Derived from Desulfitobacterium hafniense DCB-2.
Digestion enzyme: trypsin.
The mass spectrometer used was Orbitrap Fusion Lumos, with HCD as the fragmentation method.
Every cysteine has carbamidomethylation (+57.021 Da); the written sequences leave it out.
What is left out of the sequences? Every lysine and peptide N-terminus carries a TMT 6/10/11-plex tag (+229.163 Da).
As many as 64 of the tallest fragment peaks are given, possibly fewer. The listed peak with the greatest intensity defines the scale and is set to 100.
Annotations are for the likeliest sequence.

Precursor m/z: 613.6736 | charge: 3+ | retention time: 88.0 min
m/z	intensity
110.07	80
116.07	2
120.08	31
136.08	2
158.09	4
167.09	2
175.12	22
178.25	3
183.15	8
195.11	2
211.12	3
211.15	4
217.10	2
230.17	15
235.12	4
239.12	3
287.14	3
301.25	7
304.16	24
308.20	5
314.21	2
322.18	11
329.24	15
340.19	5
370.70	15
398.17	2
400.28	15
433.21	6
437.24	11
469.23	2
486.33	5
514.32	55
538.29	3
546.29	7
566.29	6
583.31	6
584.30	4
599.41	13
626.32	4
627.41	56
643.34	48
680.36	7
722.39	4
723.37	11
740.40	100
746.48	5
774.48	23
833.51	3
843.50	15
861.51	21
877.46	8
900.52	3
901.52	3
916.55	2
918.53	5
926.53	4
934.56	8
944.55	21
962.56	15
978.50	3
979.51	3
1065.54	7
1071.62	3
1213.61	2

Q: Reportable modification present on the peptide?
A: Modifications to report: none.

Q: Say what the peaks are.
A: 175.12 is y1 +R; 304.16 is y2 +E; 433.21 is y3 +E; 546.29 is y4 +I; 643.34 is y5 +P; 322.18 is y5++; 740.40 is y6 +P; 370.70 is y6++; 877.46 is y7 +H; 978.50 is y8 +T; 1065.54 is y9 +S; 329.24 is b1 +V; 400.28 is b2 +A; 514.32 is b3 +N; 627.41 is b4 +L; 774.48 is b5 +F; 861.51 is b6 +S; 962.56 is b7 +T; 158.09 is y1-NH3; 287.14 is y2-NH3; 626.32 is y5-NH3; 722.39 is y6-H2O; 723.37 is y6-NH3; 843.50 is b6-H2O; 944.55 is b7-H2O; 301.25 is a1; 486.33 is a3; 599.41 is a4; 746.48 is a5; 833.51 is a6; 934.56 is a7; 183.15 is internal PI-CO; 195.11 is internal PP; 211.12 is internal TH-CO; 211.15 is internal PI; 235.12 is internal HP; 239.12 is internal TH; 308.20 is internal PPI; 340.19 is internal PIE; 437.24 is internal PPIE; 469.23 is internal PIEE; 566.29 is internal PPIEE; 110.07 is H immonium; 120.08 is F immonium; 230.17 is cleaved tag; 979.51 is y8 isotope

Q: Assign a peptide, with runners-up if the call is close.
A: VANLFSTHPPIEER
How sure: 0.99